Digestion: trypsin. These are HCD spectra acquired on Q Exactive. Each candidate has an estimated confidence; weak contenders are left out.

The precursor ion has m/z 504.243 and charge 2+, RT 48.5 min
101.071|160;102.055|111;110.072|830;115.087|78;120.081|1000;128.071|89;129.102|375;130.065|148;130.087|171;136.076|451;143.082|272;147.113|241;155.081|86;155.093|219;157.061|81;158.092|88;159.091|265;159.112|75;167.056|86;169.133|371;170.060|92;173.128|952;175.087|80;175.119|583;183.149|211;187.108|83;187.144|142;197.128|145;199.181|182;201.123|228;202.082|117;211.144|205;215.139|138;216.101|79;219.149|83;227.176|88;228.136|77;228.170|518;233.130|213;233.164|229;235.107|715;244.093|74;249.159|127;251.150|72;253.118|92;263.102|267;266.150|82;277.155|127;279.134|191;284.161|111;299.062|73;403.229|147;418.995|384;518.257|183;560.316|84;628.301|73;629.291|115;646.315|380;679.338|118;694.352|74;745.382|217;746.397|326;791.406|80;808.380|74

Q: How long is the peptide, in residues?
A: Number of residues: 8.

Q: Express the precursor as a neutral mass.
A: The value is 1006.471 Da, the product of (m/z − 1.00728) and 2.

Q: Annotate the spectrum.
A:
y1 175.119
y3 403.229
y4 518.257
y5 646.315
y6 745.382
b2 263.102
y1-NH3 158.092
y5-H2O 628.301
y5-NH3 629.291
a2 235.107
immonium Q 101.071
immonium E 102.055
immonium F 120.081

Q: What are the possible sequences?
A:
- DFVQDVER: very strong

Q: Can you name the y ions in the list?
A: y1, y3, y4, y5 and y6.

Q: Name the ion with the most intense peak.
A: For m/z 120.081, the assignment is immonium F: the immonium ion of phenylalanine.

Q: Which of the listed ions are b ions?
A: b2.